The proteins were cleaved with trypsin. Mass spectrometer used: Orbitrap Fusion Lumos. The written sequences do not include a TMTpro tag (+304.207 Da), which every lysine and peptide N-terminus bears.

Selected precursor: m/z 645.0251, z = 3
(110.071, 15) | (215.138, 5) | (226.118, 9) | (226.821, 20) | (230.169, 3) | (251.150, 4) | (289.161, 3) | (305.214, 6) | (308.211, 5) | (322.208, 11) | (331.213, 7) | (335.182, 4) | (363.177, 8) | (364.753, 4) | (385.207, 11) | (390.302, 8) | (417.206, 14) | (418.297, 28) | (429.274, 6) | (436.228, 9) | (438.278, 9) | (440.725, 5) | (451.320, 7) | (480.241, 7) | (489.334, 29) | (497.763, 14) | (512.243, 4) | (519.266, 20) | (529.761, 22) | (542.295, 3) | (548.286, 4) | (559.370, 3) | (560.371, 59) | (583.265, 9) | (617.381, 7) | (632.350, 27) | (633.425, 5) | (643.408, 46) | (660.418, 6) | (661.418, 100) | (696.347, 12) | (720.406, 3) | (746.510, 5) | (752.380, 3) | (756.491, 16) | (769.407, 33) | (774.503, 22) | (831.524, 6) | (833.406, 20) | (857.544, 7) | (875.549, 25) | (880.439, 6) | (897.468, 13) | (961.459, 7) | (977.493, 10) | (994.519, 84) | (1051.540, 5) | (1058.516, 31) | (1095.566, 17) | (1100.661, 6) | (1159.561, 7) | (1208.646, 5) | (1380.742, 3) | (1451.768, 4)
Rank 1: LAATITPQHLM(ox)FNR
Confidence: confident
Modified residues: oxidation on M11
Molecular formula: C80[13C]7H142N22[15N]2O23S
Error: -2.1 ppm
Intensity explained: 84%
Assigned peaks:
110.071  imm(H)
215.138  TI internal
226.118  PQ internal
251.150  HL internal
289.161  y2
305.214  cleaved tag
363.177  PQH internal
385.207  y6-64^2
390.302  a1
417.206  y6^2
418.297  b1
436.228  y3
489.334  b2
497.763  y8-64^2
519.266  y4-64
529.761  y8^2
560.371  b3
583.265  y4
632.350  y5-64
633.425  a4
643.408  b4-18
661.418  b4
696.347  y5
746.510  a5
756.491  b5-18
769.407  y6-64
774.503  b5
833.406  y6
857.544  b6-18
875.549  b6
897.468  y7-64
961.459  y7
994.519  y8-64
1058.516  y8
1095.566  y9-64
1100.661  b8
1159.561  y9
1208.646  y10-64
1380.742  y12-64
1451.768  y13-64